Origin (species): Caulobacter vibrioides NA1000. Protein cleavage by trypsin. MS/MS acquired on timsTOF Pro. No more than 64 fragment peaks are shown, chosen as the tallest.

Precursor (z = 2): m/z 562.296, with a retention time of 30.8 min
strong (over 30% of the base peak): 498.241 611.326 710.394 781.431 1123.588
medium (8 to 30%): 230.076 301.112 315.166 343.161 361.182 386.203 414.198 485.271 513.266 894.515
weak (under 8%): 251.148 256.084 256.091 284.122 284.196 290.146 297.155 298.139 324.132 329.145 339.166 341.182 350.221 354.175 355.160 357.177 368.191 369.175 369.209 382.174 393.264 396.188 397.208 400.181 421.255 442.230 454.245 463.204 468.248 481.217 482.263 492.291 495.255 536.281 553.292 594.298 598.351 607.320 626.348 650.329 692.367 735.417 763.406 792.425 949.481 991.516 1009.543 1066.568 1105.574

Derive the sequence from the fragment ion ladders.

Precursor m/z 562.296, charge 2+, neutral mass 1122.577 Da.

y-ion ladder, read starting at the C-terminus, from H2O plus a proton (19.018):
y2 290.146: +271.128 = a gap that fits D + R (order open)
y3 361.182: +71.036 = A
y4 498.241: +137.059 = H
y5 611.326: +113.085 = L/I
y6 710.394: +99.068 = V
y7 781.431: +71.037 = A
y8 894.515: +113.084 = L/I
y9 1009.543: +115.028 = D
y10 1066.568: +57.025 = G
Step from the final y ion to the whole peptide (MH+): 57.02 = G

The b-ion series, read from the N-terminus, with a start of 1.007 (one proton):
b ion 230.076: +229.069 = a gap that fits D + N (order open)
b ion 343.161: +113.085 = L/I
b ion 414.198: +71.037 = A
b ion 513.266: +99.068 = V
b ion 626.348: +113.082 = L/I
b ion 763.406: +137.058 = H
b ion 949.481: +186.075 = a gap that fits W, or A + D, or E + G (order open)
The last b ion falls 156.09 short of MH+ minus water, which corresponds to R

Joining the ladders at b 949.481 and y 290.146: 115.03 = D

Peptide matched to the spectrum: GGDLAVIHADR, computed mass 1122.578 Da. The masses do not tell L from I, so that choice is not read from the ladders.

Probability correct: 99%
Fragment assignments: 230.076 (b3), 251.148 (internal IH), 284.196 (internal LAV), 290.146 (y2), 315.166 (a4), 324.132 (internal HAD), 343.161 (b4), 350.221 (internal VIH), 357.177 (internal GDLA), 361.182 (y3), 386.203 (a5), 396.188 (b5-H2O), 414.198 (b5), 421.255 (internal AVIH), 481.217 (y4-NH3), 485.271 (a6), 495.255 (b6-H2O), 498.241 (y4), 513.266 (b6), 553.292 (prec-H2O(2+)), 594.298 (y5-NH3), 598.351 (a7), 611.326 (y5), 626.348 (b7), 710.394 (y6), 735.417 (a8), 763.406 (b8), 781.431 (y7), 894.515 (y8), 949.481 (b10), 1009.543 (y9), 1066.568 (y10), 1123.588 (prec)